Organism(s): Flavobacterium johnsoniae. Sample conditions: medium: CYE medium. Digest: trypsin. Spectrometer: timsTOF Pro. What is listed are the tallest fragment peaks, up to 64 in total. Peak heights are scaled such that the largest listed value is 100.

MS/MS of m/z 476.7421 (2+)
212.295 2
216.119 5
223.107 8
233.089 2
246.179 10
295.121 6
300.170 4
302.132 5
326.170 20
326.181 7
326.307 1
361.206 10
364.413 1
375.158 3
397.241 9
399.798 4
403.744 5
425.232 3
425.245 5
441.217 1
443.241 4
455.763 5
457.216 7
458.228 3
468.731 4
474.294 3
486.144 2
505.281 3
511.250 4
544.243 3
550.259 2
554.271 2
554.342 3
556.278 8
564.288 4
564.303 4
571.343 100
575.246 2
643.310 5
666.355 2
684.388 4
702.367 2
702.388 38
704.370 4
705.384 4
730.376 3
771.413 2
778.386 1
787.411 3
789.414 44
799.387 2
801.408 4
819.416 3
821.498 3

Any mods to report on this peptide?
No.

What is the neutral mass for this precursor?
Mass (neutral) 951.470 Da, computed as (m/z − 1.00728) × 2.

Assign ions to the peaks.
571.34 y5, 789.41 y7, 702.39 y6, 326.17 int(PID), 361.21 y3, 246.18 y2, 223.11 a2, 684.39 y6-H2O, 474.29 y4, 233.09 b2-H2O, 771.41 y7-H2O

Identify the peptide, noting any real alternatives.
- YSMPIDVK (prob. 99%)

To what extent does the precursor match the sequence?
The calculated m/z comes out at 476.7441, for an error of -4.1 ppm.

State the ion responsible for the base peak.
mz=571.343; ion=y5; description=the last 5 residues (PIDVK), charge 1+